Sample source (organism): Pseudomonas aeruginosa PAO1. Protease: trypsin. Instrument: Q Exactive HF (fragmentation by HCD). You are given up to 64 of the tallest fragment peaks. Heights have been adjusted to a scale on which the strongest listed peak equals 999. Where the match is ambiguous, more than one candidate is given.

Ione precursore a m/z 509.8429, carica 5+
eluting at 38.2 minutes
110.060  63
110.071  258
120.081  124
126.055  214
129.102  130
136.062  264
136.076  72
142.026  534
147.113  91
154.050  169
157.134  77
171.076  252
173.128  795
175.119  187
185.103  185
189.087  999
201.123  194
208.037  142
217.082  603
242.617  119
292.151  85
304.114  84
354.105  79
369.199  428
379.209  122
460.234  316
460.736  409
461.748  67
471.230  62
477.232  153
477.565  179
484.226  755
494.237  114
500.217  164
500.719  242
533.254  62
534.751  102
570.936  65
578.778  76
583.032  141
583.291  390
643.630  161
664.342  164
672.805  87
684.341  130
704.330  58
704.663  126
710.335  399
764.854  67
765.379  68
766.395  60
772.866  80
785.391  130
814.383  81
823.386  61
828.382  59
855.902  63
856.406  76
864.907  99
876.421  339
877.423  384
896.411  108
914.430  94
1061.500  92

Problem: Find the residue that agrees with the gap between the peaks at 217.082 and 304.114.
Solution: The gap is 87.032, which matches serine (S), residue mass 87.032.

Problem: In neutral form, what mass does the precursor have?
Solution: By the relation M = (m/z − 1.00728) × 5, M is 2544.178 Da.

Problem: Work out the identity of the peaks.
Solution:
  110.071 immonium H
  120.081 immonium F
  173.128 int SL-CO
  175.119 y1
  185.103 y3^2+
  189.087 a2
  201.123 int SL
  217.082 b2
  242.617 y4^2+
  292.151 y5^2+
  304.114 b3
  369.199 y3
  484.226 y4
  583.291 y5
  643.630 y17^3+
  684.341 y6
  710.335 y19^3+
  785.391 y7
  896.411 y16^2+
  914.430 y8
  1061.500 y9

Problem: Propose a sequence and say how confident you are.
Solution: SESLSIHHDVGGHQFETTVDGHR - very high, 99%